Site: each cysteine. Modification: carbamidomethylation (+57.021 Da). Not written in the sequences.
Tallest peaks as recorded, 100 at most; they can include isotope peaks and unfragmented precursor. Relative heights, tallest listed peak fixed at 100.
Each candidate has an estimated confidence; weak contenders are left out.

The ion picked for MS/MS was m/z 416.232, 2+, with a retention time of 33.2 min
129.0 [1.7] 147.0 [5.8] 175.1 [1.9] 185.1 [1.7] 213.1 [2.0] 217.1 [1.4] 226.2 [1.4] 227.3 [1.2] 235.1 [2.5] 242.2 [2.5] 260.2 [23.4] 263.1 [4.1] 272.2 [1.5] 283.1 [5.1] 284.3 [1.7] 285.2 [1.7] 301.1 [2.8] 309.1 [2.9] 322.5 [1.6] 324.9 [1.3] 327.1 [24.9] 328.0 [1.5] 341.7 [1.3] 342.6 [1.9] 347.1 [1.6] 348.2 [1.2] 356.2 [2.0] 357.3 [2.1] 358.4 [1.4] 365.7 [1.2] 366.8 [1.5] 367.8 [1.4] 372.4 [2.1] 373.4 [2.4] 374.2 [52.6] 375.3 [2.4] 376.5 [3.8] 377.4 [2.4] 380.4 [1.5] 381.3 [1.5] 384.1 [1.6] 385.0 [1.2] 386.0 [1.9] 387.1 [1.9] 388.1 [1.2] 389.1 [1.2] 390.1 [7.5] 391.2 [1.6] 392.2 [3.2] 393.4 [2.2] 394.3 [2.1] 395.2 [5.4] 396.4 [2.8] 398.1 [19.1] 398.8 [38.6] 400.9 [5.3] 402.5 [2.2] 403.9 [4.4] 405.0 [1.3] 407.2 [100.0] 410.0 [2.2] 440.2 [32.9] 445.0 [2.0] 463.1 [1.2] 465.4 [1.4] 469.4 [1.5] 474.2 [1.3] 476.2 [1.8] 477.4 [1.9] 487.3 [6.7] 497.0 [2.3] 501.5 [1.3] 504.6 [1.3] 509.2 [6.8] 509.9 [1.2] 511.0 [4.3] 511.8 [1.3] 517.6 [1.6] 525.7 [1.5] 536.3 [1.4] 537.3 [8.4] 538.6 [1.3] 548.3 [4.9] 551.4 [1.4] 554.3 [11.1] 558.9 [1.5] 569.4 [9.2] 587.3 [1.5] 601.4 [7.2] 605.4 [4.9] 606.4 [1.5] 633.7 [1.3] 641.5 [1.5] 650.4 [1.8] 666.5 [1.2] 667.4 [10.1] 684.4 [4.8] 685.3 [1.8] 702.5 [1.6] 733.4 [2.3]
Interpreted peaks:
m/z 147.0: y1
m/z 260.2: y2
m/z 374.2: y3
m/z 487.3: y4
m/z 601.4: y5
m/z 301.1: y5²⁺
m/z 242.2: y2-H2O
m/z 356.2: y3-H2O
m/z 684.4: y6-H2O
m/z 213.1: b2-H2O
m/z 327.1: b3-H2O
m/z 440.2: b4-H2O
m/z 554.3: b5-H2O
m/z 667.4: b6-H2O
m/z 407.2: prec-H2O²⁺
m/z 375.3: y3 isotope
Likeliest peptide: ETNLNIK, 99%
Chemical formula: C35H62N10O13
Calculated mass: 830.4498 Da
Explained intensity: 54%
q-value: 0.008
From protein: Small ribosomal subunit protein uS13 (rpsM, A6QJ68)
Precursor neutral mass: 830.449 Da
Residues whose order the peaks leave open: E1-T2

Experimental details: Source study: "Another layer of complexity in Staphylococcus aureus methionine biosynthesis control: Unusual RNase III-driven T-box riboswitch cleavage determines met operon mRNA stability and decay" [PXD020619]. Taxonomy: Staphylococcus aureus subsp. aureus str. Newman. The proteins underwent trypsin digestion. MS/MS fragmentation: CID. MS2 resolution: low (0.5 m/z tolerance).